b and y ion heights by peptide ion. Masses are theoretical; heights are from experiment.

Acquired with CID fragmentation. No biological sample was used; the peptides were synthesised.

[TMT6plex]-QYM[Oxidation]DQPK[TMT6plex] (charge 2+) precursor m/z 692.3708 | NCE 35
1026.51|0.11 "y6"
1008.47|0.01 "b6"
911.41|0.20 "b5"
863.45|0.04 "y5"
783.35|1.00 "b4"
716.41|0.07 "y4"
668.33|0.06 "b3"
601.39|0.79 "y3"
521.29|0.09 "b2"
473.33|0.39 "y2"
376.28|0.23 "y1"
358.23|0.19 "b1"

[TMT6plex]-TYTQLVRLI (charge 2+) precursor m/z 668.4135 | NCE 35
1005.61|0.22 "y8"
935.54|0.20 "b6"
842.55|0.15 "y7"
836.47|0.35 "b5"
741.50|0.06 "y6"
723.39|0.30 "b4"
613.44|0.09 "y5"
602.87|0.17 "b8++"
595.33|0.09 "b3"
546.32|1.00 "b7++"
500.36|0.06 "y4"
494.28|0.07 "b2"
401.29|0.06 "y3"
331.22|0.09 "b1"

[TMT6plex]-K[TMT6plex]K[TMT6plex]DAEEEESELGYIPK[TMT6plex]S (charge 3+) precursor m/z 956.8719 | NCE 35
1809.90|0.06 "y14"
1738.86|0.02 "y13"
1646.92|0.01 "b8"
1609.82|0.03 "y12"
1517.88|0.01 "b7"
1480.77|0.03 "y11"
1388.84|0.02 "b6"
1351.73|0.04 "y10"
1259.79|0.03 "b5"
1222.69|0.09 "y9"
1203.65|0.03 "b15++"
1155.13|1.00 "b14++"
1141.59|0.06 "y16++"
1135.66|0.06 "y8"
1130.75|0.02 "b4"
1098.59|0.59 "b13++"
1059.71|0.14 "b3"
1017.05|0.90 "b12++"
1006.61|0.19 "y7"
988.54|0.67 "b11++"
962.96|0.02 "y15++"
944.69|0.01 "b2"
932.00|0.77 "b10++"
905.45|0.41 "y14++"
893.53|0.57 "y6"
869.93|0.12 "y13++"
867.48|0.26 "b9++"
836.51|0.16 "y5"
823.96|0.40 "b8++"
805.41|0.06 "y12++"
759.44|0.29 "b7++"
740.89|0.05 "y11++"
694.92|0.21 "b6++"
676.37|0.05 "y10++"
673.44|0.27 "y4"
630.40|0.14 "b5++"
587.43|0.11 "b1"
568.33|0.04 "y8++"
565.88|0.04 "b4++"
560.36|0.93 "y3"
530.36|0.57 "b3++"
472.85|0.09 "b2++"
463.31|0.04 "y2"
447.27|0.01 "y6++"

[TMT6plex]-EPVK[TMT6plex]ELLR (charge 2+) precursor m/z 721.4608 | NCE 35
1267.80|0.25 "b7"
1154.72|0.06 "b6"
1083.71|0.76 "y7"
1041.63|0.19 "b5"
986.66|0.01 "y6"
912.59|0.05 "b4"
887.59|0.05 "y5"
634.40|0.32 "b7++"
577.86|0.11 "b6++"
555.33|0.04 "b3"
542.36|1.00 "y7++"
530.33|0.04 "y4"
521.32|0.10 "b5++"
456.27|0.03 "b2"
444.30|0.02 "y5++"
401.29|0.19 "y3"
359.21|0.40 "b1"
288.20|0.03 "y2"

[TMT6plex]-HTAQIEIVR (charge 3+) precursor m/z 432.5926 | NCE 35
828.49|0.01 "y7"
780.46|0.02 "b5"
757.46|0.33 "y6"
667.37|0.21 "b4"
629.40|0.56 "y5"
561.33|0.03 "b8++"
539.31|0.54 "b3"
516.31|0.78 "y4"
511.80|0.09 "b7++"
468.28|0.10 "b2"
465.27|0.01 "y8++"
455.25|0.18 "b6++"
414.75|0.29 "y7++"
390.73|0.25 "b5++"
387.27|0.34 "y3"
379.23|0.18 "y6++"
367.23|0.24 "b1"
334.19|1.00 "b4++"
315.20|0.12 "y5++"
274.19|0.16 "y2"
270.16|0.18 "b3++"
258.66|0.02 "y4++"
234.64|0.18 "b2++"
184.12|0.04 "b1++"
175.12|0.07 "y1"

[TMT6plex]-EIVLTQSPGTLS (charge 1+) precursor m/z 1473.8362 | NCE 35
1368.79|0.37 "b11"
1255.71|0.23 "b10"
1154.66|0.05 "b9"
1097.64|0.02 "b8"
1002.55|0.01 "y10"
1000.59|1.00 "b7"
913.56|0.45 "b6"
785.50|0.28 "b5"
684.45|0.40 "b4"
571.37|0.32 "b3"
474.26|0.02 "y5"
472.30|0.14 "b2"

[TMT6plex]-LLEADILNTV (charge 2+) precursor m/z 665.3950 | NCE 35
1111.66|0.56 "b8"
997.61|1.00 "b7"
884.53|0.89 "b6"
771.45|0.56 "b5"
585.38|0.44 "b3"
456.34|0.11 "b2"
446.26|0.22 "y4"
333.18|0.22 "y3"
219.13|0.22 "y2"